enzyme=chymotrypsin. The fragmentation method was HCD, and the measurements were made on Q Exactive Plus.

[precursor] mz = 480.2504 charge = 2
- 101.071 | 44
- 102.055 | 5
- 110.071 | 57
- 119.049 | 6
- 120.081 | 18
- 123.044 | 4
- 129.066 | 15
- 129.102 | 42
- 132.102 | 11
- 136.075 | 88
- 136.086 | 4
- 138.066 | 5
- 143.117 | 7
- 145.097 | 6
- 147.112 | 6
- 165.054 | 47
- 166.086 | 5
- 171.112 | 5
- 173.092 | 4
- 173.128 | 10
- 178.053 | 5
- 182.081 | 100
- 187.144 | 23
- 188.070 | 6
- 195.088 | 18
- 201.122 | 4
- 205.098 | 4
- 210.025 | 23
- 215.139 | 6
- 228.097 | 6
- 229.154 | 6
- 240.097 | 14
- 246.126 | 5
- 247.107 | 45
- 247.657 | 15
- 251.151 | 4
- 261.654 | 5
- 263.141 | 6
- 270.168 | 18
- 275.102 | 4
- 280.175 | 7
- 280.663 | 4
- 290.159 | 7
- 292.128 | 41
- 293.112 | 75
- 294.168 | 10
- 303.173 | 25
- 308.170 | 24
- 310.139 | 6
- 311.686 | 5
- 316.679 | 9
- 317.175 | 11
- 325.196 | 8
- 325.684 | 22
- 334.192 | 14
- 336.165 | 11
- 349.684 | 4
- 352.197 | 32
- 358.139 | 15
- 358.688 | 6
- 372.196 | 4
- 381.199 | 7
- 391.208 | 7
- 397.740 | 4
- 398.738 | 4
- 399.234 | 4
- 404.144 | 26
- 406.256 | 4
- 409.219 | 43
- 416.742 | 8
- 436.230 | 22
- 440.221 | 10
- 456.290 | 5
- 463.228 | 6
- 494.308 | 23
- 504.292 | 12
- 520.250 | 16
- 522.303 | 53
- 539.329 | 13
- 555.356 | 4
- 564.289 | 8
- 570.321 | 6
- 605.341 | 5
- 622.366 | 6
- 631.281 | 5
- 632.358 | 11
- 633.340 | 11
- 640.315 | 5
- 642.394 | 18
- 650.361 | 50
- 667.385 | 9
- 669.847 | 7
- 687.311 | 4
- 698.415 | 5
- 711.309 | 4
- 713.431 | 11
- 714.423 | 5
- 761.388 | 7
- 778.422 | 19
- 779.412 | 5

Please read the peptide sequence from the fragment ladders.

The precursor at m/z 480.2504, charge 2+, has a neutral mass of 958.486 Da.

From a start of one proton (1.007), the b ions read from the N-terminal end:
b2 215.139: +214.132 = a gap (could be L/I + T, in either order)
b3 352.197: +137.058 = H
b4 409.219: +57.022 = G
b5 522.303: +113.084 = L/I
b6 650.361: +128.058 = Q
b7 778.422: +128.061 = Q
From the last b ion to the whole peptide (MH+ - H2O): 163.06 = Y

Reading, N- to C-terminus: {214.132}HGLQQY (unresolved stretches are given as masses). L = Leu or Ile.

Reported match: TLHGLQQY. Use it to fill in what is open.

214.132 = TL (calculated 214.132)
Total: 958.487 Da calculated, 958.486 Da from the precursor.

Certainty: 99%
Peak identities: [(182.081, "y1"), (310.139, "y2"), (215.139, "b2"), (352.197, "b3"), (409.219, "b4"), (522.303, "b5"), (261.654, "b5(2+)"), (650.361, "b6"), (325.684, "b6(2+)"), (778.422, "b7"), (292.128, "y2-H2O"), (293.112, "y2-NH3"), (391.208, "b4-H2O"), (504.292, "b5-H2O"), (633.340, "b6-NH3"), (316.679, "b6-H2O(2+)"), (761.388, "b7-NH3"), (381.199, "b7-NH3(2+)"), (187.144, "a2"), (494.308, "a5"), (622.366, "a6"), (143.117, "int GL-CO"), (171.112, "int GL"), (195.088, "int HG"), (251.151, "int LH"), (308.170, "int LHG"), (436.230, "int HGLQ"), (101.071, "immonium Q"), (110.071, "immonium H"), (136.075, "immonium Y")]